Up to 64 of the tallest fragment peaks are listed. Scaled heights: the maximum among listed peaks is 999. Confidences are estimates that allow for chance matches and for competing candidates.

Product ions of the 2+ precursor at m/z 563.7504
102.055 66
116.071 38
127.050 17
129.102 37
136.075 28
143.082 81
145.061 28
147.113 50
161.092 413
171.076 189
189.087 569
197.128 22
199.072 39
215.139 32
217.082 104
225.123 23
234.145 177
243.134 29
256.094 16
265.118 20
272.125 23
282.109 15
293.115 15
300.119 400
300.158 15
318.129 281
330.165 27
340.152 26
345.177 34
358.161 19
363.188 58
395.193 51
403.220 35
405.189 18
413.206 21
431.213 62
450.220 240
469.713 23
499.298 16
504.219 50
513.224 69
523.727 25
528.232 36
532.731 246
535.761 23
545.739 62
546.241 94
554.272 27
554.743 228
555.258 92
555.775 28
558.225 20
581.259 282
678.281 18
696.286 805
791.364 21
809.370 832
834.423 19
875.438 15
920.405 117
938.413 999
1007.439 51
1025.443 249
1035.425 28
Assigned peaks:
ion	m/z
E immonium	102.055
y1-H2O	129.102
y1	147.113
a2	161.092
b2-H2O	171.076
b2	189.087
SE-H2O internal	199.072
EL-CO internal	215.139
SE internal	217.082
EL-H2O internal	225.123
y2	234.145
EL internal	243.134
b3-H2O	300.119
b3	318.129
SEL internal	330.165
ELD-H2O internal	340.152
y3-H2O	345.177
ELD internal	358.161
y3	363.188
a4	403.220
y7(2+)	405.189
b4-H2O	413.206
b4	431.213
y4	450.220
y8(2+)	469.713
y9-H2O(2+)	504.219
y9(2+)	513.224
b5-H2O	528.232
b5	546.241
prec-H2O(2+)	554.743
y5	581.259
y6-H2O	678.281
y6	696.286
y7-H2O	791.364
y7	809.370
y8-H2O	920.405
y8	938.413
y9-H2O	1007.439
y9	1025.443
Possible sequences:
  TSELDMSESK 99%
Mods: none
Elemental formula: C44H75N11O21S
Theoretical neutral mass: 1125.4860 Da
Precursor error: +0.2 ppm
Explained intensity: 88%
Residues whose order the peaks leave open: none

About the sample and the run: Experimental condition: run type: standard. Fragmentation technique: HCD. No biological sample was used; the peptides were synthesised.